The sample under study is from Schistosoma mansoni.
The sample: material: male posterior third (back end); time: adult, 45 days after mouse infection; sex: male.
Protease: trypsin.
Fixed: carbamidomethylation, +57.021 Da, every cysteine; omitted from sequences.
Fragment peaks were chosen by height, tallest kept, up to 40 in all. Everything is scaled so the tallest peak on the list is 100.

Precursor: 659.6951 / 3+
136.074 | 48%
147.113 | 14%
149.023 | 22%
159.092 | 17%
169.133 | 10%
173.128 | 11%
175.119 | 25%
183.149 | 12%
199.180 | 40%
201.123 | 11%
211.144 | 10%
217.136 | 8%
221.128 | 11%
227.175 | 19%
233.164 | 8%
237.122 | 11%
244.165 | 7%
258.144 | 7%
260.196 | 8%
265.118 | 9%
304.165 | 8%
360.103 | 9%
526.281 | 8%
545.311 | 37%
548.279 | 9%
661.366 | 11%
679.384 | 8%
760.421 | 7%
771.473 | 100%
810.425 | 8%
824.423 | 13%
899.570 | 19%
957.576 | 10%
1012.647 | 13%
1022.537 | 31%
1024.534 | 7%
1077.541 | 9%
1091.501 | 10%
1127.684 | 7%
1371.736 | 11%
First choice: LLMTFDEDLKPSLVTVR
Confidence: 0.99
Molecular formula: C89H149N21O27S
Calculated monoisotopic mass: 1976.0652 Da
Intensity explained: 39%
Bond coverage: 8 of 16
Residues the ladder does not order: T4-F5, D6-E7, P11-V16
Fragment annotation:
175.119: y1
199.180: a2
227.175: b2
360.103: int DED
771.473: y7
810.425: y14++
899.570: y8
1012.647: y9
1127.684: y10
1371.736: y12